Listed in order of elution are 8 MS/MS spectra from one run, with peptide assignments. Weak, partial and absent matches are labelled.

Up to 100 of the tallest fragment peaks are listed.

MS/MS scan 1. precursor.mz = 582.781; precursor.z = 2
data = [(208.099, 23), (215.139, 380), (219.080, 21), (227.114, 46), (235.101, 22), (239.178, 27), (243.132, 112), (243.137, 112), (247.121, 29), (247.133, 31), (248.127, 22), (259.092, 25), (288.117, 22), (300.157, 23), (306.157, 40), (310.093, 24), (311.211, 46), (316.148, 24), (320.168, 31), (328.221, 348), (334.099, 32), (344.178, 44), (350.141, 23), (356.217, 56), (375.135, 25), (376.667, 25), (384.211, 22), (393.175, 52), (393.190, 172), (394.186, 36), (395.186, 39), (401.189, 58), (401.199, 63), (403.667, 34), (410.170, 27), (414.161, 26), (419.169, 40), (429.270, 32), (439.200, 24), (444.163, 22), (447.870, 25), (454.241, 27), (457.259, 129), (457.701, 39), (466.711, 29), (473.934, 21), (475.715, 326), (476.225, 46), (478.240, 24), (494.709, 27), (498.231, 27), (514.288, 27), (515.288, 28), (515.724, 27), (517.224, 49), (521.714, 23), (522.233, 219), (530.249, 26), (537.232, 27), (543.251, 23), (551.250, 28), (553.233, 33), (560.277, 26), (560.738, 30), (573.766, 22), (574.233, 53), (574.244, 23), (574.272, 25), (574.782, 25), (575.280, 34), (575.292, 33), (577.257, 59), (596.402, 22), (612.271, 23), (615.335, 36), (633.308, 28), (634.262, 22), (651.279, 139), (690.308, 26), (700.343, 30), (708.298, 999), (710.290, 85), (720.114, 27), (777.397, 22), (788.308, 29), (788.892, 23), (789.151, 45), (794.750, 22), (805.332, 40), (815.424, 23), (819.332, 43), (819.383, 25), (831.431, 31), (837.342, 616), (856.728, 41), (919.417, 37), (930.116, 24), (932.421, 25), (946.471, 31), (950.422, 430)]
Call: TLLEGEESRM
P(correct): 0.99
Chemical formula: C47H81N13O19S
Annotation: 215.14: b2 | 243.13: LE internal | 259.09: EE internal | 300.16: LEG internal | 306.16: y2 | 328.22: b3 | 356.22: LLE internal | 393.19: y3 | 410.17: y7-H2O++ | 419.17: y7++ | 429.27: a4 | 457.26: b4 | 466.71: y8-H2O++ | 475.72: y8++ | 514.29: b5 | 522.23: y4 | 573.77: prec-H2O++ | 574.27: prec-NH3++ | 634.26: y5-NH3 | 651.28: y5 | 708.30: y6 | 819.33: y7-H2O | 837.34: y7 | 932.42: y8-H2O | 950.42: y8

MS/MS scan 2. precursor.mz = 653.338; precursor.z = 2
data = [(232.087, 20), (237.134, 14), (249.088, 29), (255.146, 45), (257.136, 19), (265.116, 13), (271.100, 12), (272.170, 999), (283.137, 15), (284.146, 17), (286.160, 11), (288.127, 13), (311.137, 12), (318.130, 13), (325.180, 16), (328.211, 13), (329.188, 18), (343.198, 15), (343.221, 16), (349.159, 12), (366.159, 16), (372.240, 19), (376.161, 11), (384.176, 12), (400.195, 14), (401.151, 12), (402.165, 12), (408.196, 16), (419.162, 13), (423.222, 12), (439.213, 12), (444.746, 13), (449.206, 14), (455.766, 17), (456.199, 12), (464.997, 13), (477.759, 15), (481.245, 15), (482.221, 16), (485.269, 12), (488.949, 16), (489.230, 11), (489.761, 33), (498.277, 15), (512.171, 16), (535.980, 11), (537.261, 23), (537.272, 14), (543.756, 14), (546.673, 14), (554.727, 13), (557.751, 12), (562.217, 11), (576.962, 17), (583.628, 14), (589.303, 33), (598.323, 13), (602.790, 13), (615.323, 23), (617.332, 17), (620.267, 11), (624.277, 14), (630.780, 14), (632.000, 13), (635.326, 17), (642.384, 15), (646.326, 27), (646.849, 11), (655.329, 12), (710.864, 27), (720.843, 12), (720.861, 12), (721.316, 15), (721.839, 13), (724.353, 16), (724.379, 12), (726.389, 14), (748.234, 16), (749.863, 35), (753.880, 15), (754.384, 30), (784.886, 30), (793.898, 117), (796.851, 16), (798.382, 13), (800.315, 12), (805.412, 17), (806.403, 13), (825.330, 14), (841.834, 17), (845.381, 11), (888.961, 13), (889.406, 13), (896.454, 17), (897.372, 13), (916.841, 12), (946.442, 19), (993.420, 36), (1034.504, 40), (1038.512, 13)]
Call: no confident match

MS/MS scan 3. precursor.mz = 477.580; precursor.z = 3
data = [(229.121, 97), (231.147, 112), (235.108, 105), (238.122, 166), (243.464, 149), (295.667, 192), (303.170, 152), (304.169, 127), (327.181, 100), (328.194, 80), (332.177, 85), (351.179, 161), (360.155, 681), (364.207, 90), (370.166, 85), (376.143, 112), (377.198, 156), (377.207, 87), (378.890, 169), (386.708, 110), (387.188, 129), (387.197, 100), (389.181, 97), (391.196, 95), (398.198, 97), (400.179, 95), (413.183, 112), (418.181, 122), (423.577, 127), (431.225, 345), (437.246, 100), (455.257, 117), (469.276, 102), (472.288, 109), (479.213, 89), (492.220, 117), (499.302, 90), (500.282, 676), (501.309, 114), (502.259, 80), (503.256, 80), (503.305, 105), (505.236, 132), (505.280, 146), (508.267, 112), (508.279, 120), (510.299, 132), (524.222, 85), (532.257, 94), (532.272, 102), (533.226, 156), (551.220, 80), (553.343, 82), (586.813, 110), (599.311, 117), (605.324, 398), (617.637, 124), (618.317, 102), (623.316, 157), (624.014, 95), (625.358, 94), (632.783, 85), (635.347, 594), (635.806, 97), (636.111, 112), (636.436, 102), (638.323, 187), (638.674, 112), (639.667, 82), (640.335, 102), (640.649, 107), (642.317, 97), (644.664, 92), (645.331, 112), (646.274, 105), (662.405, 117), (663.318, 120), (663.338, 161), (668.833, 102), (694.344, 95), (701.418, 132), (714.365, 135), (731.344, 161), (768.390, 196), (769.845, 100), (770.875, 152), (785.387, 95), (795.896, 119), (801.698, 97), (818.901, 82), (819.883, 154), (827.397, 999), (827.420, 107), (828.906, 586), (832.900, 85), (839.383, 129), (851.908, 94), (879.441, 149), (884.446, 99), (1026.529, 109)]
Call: SGKNIYYPDFVK
P(correct): 0.70
Annotation: 303.17: y5++ | 332.18: b6++ | 370.17: b4-NH3 | 387.20: b4 | 472.29: a5 | 500.28: b5 | 508.28: y4 | 605.32: y5 | 635.35: a6 | 645.33: b6-H2O | 663.34: b6 | 768.39: y6 | 1026.53: y8-H2O

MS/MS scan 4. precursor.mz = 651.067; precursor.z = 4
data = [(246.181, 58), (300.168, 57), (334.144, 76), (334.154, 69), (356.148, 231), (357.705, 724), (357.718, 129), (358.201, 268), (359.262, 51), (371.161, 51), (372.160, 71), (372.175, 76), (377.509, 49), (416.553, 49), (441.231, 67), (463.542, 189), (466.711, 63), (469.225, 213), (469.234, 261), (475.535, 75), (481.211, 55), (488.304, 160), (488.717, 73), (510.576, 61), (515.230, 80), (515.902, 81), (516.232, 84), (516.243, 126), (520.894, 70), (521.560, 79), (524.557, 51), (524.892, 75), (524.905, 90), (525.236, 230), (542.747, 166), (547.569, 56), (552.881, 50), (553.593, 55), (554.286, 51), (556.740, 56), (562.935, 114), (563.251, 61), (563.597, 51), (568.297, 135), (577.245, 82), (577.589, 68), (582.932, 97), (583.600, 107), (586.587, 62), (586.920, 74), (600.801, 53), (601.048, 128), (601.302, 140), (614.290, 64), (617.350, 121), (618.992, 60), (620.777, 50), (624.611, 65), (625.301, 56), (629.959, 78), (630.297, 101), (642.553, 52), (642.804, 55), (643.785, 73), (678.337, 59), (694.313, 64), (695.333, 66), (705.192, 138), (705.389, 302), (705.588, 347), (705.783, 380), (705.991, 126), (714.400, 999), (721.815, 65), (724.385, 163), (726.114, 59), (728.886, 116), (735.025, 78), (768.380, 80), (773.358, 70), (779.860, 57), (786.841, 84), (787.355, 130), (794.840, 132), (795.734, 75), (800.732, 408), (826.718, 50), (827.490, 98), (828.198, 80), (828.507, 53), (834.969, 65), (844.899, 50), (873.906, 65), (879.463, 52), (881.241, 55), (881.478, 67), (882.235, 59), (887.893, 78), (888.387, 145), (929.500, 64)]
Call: SNPTGDKDSHHHQFWLPEELVK
P(correct): 0.90
Chemical formula: C116H169N33O36
Annotation: 246.18: y2 | 300.17: y5-H2O++ | 357.71: y6++ | 359.26: y3 | 372.18: EEL internal | 481.21: b13+++ | 488.30: y4 | 568.30: PEELV internal | 600.80: y20++++ | 601.05: y20++++ isotope | 601.30: y20++++ 2nd isotope | 617.35: y5 | 629.96: b16+++ | 630.30: b16+++ isotope | 714.40: y6 | 768.38: y19+++ | 794.84: b14++ | 800.73: y20+++ | 827.49: y7 | 887.89: b15++ | 888.39: b15++ isotope

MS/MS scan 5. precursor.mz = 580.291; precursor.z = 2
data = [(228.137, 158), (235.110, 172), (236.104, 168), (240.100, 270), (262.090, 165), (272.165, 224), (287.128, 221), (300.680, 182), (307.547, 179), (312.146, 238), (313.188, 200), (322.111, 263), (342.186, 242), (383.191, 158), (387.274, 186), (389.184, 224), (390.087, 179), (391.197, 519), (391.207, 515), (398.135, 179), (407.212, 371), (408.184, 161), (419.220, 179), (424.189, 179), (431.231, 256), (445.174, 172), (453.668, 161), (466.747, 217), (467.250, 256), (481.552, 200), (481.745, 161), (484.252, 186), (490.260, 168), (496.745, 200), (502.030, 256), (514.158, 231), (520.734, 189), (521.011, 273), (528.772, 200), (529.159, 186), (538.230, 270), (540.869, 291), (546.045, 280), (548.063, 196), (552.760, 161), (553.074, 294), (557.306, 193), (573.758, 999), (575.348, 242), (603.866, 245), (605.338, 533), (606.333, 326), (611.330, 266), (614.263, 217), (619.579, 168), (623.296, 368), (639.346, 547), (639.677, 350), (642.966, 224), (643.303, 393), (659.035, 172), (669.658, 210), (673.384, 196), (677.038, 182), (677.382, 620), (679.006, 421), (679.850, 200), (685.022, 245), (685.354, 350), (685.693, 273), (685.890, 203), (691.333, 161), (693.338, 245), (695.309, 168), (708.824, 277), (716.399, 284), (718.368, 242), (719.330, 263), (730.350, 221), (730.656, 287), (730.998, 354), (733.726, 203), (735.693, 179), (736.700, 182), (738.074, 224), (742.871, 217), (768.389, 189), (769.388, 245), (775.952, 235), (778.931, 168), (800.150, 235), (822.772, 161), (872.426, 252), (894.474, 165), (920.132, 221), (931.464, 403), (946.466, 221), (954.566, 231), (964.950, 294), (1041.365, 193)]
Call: none found

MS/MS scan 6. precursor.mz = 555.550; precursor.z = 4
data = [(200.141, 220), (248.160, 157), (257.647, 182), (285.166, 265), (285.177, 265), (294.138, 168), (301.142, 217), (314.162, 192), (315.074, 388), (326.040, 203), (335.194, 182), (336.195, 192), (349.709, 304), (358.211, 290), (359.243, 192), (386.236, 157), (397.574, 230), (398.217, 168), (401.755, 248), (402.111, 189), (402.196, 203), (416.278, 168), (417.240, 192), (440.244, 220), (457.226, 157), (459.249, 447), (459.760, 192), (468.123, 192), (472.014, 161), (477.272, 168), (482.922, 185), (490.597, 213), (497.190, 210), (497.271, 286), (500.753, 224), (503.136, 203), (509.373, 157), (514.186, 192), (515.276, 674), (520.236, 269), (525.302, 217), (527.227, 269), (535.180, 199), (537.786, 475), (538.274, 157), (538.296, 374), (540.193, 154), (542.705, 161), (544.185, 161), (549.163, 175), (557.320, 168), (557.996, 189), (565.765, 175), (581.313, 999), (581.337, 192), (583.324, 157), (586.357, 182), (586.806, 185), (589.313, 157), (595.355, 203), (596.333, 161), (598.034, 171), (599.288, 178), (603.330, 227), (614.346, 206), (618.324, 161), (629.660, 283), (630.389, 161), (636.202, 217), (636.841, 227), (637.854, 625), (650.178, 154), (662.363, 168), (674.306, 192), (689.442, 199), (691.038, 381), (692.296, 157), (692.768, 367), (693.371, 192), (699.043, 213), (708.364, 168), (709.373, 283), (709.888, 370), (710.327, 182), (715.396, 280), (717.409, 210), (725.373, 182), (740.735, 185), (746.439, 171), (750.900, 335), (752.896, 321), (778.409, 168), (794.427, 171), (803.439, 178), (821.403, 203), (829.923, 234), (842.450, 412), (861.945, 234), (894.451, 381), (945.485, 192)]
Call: GKDITVTSE(me)LSTTQRLWNR
P(correct): 0.40
Annotation: 457.23: y3-H2O | 497.27: b5-H2O | 515.28: b5 | 537.79: y8++ | 581.31: y9++ | 586.36: a6 | 596.33: b6-H2O | 614.35: b6 | 637.85: y10++ | 709.37: y11++ | 715.40: b7 | 752.90: y12++ | 794.43: y13-H2O++ | 945.49: b9

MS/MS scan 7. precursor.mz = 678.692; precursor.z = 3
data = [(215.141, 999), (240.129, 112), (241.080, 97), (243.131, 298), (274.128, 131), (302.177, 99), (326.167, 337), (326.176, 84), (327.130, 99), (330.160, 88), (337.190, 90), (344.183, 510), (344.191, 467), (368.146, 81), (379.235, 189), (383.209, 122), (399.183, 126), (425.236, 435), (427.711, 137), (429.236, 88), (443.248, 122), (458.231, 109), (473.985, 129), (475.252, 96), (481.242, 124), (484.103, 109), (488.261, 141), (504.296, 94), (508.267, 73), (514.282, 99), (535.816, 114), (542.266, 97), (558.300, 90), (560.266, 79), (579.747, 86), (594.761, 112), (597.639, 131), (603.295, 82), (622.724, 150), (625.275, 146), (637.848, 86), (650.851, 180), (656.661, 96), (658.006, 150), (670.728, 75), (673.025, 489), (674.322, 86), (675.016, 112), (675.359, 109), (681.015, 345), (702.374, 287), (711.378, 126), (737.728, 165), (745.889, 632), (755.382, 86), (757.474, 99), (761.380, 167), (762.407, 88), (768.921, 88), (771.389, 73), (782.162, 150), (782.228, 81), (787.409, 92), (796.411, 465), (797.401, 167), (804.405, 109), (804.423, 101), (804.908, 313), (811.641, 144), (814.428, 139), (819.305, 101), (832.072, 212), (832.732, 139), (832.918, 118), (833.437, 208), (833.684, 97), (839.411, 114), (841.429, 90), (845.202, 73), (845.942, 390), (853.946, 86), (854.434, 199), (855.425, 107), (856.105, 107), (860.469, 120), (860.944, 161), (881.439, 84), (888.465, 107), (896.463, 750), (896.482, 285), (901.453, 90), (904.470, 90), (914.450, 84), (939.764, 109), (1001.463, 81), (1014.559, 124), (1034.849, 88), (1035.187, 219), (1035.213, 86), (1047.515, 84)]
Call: unknown

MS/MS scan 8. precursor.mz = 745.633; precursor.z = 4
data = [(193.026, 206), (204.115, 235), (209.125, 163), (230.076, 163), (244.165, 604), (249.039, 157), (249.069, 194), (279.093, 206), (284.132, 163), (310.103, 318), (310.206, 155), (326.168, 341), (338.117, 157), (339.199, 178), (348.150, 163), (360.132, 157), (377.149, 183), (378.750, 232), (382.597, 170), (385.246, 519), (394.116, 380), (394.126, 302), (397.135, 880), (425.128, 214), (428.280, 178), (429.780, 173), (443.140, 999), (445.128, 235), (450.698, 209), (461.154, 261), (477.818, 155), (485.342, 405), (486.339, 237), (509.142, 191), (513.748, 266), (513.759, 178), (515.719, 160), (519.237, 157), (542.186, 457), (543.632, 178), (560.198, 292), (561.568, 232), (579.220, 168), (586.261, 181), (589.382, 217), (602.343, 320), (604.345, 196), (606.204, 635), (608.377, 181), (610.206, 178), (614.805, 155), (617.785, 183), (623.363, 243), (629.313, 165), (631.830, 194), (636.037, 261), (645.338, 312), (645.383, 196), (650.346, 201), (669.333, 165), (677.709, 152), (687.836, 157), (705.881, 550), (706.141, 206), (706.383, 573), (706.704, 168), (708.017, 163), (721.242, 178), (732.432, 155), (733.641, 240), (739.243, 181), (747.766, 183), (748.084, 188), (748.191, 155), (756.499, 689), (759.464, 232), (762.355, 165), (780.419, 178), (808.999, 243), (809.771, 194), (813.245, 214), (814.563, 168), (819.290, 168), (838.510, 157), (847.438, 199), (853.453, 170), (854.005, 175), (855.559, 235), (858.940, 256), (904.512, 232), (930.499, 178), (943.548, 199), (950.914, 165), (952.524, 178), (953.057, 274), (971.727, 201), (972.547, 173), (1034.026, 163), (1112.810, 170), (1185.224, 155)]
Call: ETDDYDPIVGKTEWNGGFVVGTIIKPK selected as M+1
P(correct): 0.45
Other possibilities: ETDDYDPIVGKTEWN(deam)GGFVVGTIIKPK, probability 0.45
The extra dalton could be deamidation or an isotope peak.
Annotation (top candidate): 244.17: y2 | 326.17: DPI internal | 378.75: y7++ | 385.25: GTII internal | 394.13: DDY internal | 428.28: y8++ | 443.14: b4-H2O | 461.15: b4 | 477.82: y9++ | 485.34: y4 | 606.20: b5-H2O | 608.38: y12++ | 721.24: b6-H2O | 739.24: b6 | 756.50: y7 | 855.56: y8

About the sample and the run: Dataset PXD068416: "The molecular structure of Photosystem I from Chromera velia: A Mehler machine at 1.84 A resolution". The specimen is from Chromera velia. Cryo-EM structural study of Photosystem I from the alga Chromera velia, which binds superoxide dismutases as subunits. Mass spectrometry of excised gel spots was used to identify proteins and examine N-glycosylation, including PNGase F deglycosylation of PsaS1. The sample: extract: in-gel tryptic digest. The peptides come from proteins digested with trypsin. Acquisition was done on timsTOF SCP.